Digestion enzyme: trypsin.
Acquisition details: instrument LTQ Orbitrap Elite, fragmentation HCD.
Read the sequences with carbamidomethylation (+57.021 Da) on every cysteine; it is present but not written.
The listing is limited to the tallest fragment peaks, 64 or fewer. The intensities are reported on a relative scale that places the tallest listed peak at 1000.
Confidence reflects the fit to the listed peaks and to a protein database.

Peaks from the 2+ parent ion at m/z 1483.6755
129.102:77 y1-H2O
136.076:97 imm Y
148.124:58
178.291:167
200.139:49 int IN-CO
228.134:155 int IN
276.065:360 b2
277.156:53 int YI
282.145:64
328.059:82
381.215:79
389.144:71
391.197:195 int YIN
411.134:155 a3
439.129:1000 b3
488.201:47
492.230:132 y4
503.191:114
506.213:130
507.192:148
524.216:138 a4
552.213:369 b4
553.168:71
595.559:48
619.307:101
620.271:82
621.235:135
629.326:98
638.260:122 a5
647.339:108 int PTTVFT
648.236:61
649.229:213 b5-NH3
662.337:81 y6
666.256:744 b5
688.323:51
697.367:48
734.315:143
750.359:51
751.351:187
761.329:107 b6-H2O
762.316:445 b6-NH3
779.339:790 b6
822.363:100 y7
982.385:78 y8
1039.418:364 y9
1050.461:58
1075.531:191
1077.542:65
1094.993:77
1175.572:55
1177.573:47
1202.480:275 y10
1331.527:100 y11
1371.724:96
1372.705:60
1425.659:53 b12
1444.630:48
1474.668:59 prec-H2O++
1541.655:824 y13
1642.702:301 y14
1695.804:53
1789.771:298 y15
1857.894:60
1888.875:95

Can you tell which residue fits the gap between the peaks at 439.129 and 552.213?
Peak-to-peak difference 113.084; matches leucine or isoleucine (L/I), residue mass 113.084.

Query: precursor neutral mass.
Taking the proton mass 1.00728 off the m/z and then multiplying by 2 gives 2965.336 Da.

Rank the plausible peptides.
CDYINIPTTVFTPLEYGCCGLSEEK, 90%